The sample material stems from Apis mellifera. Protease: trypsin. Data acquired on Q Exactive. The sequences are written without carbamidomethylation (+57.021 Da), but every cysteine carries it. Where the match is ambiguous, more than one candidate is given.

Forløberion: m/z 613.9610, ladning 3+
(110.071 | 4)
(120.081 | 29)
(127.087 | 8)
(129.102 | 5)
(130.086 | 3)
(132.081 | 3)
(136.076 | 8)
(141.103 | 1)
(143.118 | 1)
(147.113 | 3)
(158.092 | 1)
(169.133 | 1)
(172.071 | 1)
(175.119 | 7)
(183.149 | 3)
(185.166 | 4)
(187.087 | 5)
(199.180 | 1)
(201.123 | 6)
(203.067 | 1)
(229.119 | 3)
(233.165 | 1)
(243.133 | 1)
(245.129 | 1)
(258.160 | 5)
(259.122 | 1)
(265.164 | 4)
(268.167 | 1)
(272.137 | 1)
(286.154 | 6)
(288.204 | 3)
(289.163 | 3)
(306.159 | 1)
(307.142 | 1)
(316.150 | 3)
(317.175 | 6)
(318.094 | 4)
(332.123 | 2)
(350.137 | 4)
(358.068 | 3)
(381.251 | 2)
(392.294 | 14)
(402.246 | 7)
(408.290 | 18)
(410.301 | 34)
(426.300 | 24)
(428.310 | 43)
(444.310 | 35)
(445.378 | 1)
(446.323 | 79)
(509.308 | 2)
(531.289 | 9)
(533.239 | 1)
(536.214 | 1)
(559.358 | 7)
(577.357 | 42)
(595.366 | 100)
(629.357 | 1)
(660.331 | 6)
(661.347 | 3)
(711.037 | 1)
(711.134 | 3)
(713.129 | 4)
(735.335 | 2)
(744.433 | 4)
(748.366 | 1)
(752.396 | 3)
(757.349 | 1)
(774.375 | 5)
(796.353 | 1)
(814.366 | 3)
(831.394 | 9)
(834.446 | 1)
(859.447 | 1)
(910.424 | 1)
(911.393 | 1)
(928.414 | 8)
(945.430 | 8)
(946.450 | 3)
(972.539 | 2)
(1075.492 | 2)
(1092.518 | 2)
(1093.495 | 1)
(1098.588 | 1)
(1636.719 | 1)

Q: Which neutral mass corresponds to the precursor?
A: (m/z − 1.00728) × 3 = 1838.861 Da.

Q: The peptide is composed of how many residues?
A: Peptide length = 15 residues.

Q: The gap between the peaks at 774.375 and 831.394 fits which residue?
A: Gap: 57.019 | Match: glycine (G) | Residue mass: 57.021

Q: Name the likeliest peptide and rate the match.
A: {"VWFSDLFNGNEELNR": "99%"}

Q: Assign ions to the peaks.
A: imm(F) 120.081; y1-NH3 158.092; y1 175.119; a2 258.160; y2-NH3 272.137; b2 286.154; y2 289.163; y3 402.246; y4 531.289; y5 660.331; b6 748.366; y6-NH3 757.349; y6 774.375; y7-NH3 814.366; y7 831.394; y8-NH3 928.414; y8 945.430; y9-NH3 1075.492; y9 1092.518

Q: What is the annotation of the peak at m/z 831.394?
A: m/z 831.394 = y7; the last 7 residues (GNEELNR), charge 1+.

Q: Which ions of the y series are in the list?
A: y1, y2, y3, y4, y5, y6, y7, y8 and y9.